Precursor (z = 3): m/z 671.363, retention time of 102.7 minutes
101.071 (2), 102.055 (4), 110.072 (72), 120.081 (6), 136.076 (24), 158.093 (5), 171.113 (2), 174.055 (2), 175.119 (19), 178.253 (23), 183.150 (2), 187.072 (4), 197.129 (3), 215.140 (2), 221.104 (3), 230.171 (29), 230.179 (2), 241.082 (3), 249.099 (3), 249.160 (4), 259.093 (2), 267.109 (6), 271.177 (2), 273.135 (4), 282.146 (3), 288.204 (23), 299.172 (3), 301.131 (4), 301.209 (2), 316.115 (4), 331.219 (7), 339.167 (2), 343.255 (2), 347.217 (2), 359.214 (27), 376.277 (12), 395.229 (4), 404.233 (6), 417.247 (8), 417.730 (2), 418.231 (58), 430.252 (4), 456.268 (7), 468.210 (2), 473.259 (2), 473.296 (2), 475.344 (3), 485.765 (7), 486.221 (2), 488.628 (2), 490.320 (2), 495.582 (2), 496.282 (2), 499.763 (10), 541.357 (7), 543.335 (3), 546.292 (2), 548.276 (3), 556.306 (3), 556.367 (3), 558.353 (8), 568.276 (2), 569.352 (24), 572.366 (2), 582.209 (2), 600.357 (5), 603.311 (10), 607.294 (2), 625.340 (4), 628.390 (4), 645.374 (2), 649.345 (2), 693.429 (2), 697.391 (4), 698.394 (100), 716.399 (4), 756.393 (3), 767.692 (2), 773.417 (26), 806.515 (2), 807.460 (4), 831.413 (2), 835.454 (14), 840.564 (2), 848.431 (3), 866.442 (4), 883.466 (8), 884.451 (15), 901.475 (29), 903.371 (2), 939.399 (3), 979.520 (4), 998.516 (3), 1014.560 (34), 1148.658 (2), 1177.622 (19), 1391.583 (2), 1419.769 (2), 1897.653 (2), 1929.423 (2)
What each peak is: 175.119 y_1 +R, 288.204 y_2 +I, 417.247 y_3 +E, 546.292 y_4 +E, 603.311 y_5 +G, 716.399 y_6 +L, 773.417 y_7 +G, 901.475 y_8 +Q, 1014.560 y_9 +L, 1177.622 y_10 +Y, 359.214 b_1 +(+229.16)-E, 456.268 b_2 +P, 569.352 b_3 +L, 698.394 b_4 +E, 835.454 b_5 +H, 418.231 b_5++, 998.516 b_6 +Y, 499.763 b_6++, 556.306 b_7++ +L, 158.093 y_1-NH3, 271.177 y_2-NH3, 756.393 y_7-NH3, 883.466 y_8-H2O, 884.451 y_8-NH3, 331.219 a_1, 541.357 a_3, 807.460 a_5, 171.113 int. GL, 187.072 int. GE, 241.082 int. EE-H2O, 249.099 int. EH-H2O, 259.093 int. EE, 267.109 int. EH, 273.135 int. HY-CO, 299.172 int. LQG, 301.131 int. HY, 316.115 int. GEE, 101.071 Imm-Q, 102.055 Imm-E, 110.072 Imm-H, 136.076 Imm-Y, 230.171 cleaved tag
Likeliest peptide: (+229.16)-EPLEHYLQGLGEEIR
ID confidence: 99%
Competing matches: none found
PTMs: a TMT 6/10/11-plex tag on the N-terminus; Share of listed intensity explained: 76%; Cleavages seen: 14 of 14; Protein: Coproporphyrinogen dehydrogenase (Dhaf_3606, B8FQT6); Species: Desulfitobacterium hafniense

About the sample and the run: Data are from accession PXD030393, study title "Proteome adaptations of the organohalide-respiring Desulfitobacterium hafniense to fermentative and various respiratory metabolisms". Sample species: Desulfitobacterium hafniense DCB-2. The sample: strain: DCB-2; material: cells; extract: OFF-Gel peptide fraction; fraction: 02. For digestion, trypsin was used. Run on Orbitrap Fusion Lumos, fragmented with HCD.